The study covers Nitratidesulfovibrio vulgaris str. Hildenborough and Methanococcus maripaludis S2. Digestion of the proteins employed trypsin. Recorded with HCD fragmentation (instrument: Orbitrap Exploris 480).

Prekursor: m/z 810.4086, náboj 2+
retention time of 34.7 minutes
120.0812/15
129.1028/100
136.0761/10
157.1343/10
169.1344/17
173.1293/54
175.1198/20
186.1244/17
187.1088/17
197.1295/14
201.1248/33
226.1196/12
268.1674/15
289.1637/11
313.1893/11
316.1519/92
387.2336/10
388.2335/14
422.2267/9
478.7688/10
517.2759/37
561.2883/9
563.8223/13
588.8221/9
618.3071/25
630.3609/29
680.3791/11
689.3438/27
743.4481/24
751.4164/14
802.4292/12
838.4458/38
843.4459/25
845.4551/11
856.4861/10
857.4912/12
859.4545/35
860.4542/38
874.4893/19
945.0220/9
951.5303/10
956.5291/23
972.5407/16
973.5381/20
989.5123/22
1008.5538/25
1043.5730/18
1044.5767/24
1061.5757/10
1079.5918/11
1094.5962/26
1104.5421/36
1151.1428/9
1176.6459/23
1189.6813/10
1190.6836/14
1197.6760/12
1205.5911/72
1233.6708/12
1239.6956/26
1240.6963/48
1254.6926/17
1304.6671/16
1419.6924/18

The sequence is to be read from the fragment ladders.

Precursor record: m/z 810.4086 | charge 2+ | neutral mass 1618.803 Da.

y series read C-terminus first; origin at water plus a proton (19.018):
y1 175.1198: +156.1020 = R
y2 289.1637: +114.0439 = N
y3 388.2335: +99.0698 = V
y4 517.2759: +129.0424 = E
y5 630.3609: +113.0850 = L/I
y6 743.4481: +113.0872 = L/I
y7 874.4893: +131.0412 = M
y8 989.5123: +115.0230 = D
y9 1104.5421: +115.0298 = D
y10 1205.5911: +101.0490 = T
y11 1304.6671: +99.0760 = V
y12 1419.6924: +115.0253 = D
Step from the last y ion to MH+: 200.12 = possibly L/I + S, or T + V

b series, N-terminal end first, starting from the mass of a proton (1.007):
b2 201.1248: +200.1175 = possibly L/I + S, or T + V
b3 316.1519: +115.0271 = D

So far the sequence reads <200.1175>DVTDDMLLEVNR, with masses in place of the unread parts. L = Leu or Ile.

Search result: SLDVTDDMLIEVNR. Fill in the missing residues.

200.1175: SL, 200.116 by calculation
Total: 1618.787 Da calculated, 1618.803 Da from the precursor.

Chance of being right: 0.99
Annotation: 316.15 -> b3, 1205.59 -> y10, 173.13 -> a2, 517.28 -> y4, 1104.54 -> y9, 201.12 -> b2, 630.36 -> y5, 743.45 -> y6, 989.51 -> y8, 175.12 -> y1, 874.49 -> y7, 1419.69 -> y12, 1304.67 -> y11, 388.23 -> y3, 289.16 -> y2
Likely co-fragmented peptide: KIADLSLDFGKPVALGIAGPGMTR (3+), giving 561.29 -> y5, 618.31 -> y6, 689.34 -> y7, 802.43 -> y8, 856.49 -> b8, 859.45 -> y9, 972.54 -> y10, 1043.57 -> y11, 1239.70 -> y13